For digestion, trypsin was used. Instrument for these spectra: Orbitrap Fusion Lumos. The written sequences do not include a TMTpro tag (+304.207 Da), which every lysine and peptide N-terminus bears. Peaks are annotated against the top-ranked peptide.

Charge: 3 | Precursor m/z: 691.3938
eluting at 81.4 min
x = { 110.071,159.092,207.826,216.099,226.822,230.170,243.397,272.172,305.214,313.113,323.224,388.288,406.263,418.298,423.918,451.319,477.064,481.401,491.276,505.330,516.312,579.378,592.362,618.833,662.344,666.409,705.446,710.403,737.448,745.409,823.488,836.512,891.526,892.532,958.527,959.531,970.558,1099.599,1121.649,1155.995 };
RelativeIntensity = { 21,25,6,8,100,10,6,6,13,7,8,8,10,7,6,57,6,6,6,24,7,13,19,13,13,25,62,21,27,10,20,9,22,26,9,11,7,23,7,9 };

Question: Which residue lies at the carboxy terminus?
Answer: Lysine (K).

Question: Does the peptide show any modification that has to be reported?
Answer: Nope.

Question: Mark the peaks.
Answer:
y1: 451.319
y4: 737.448
y5: 836.512
b3: 710.403
b4: 823.488
b5: 970.558
b6: 1099.599
b7 2+: 618.833
y2-NH3: 505.330
y3-NH3: 592.362
imm. H: 110.071
tag ion: 305.214

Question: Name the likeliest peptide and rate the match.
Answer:
  YLELFEHVQSAK (probable)

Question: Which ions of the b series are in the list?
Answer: b3, b4, b5, b6 and b7.

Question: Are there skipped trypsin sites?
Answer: Missed sites: 0.